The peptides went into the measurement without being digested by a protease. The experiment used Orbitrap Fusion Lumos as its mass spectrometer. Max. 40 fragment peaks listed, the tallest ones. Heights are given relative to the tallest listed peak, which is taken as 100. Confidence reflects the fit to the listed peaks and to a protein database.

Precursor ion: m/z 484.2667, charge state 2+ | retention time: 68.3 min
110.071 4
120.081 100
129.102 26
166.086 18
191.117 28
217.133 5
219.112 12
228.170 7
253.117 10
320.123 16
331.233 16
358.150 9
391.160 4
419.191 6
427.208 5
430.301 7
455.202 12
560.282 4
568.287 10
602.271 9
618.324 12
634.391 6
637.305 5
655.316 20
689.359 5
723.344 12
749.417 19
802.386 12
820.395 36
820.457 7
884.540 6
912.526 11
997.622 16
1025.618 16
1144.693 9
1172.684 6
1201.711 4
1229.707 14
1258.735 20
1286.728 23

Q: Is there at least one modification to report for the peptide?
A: Negative.

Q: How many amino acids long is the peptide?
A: Length: 9 residues.

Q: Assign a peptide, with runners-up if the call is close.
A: FADGFVKAL, probability 99%

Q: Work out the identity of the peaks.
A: y3+ 331.233, y4+ 430.301, y6+ 634.391, y7+ 749.417, y8+ 820.457, b2+ 219.112, b4+ 391.160, a2+ 191.117, int(DGF) 320.123, int(DGFV) 419.191, Imm-F 120.081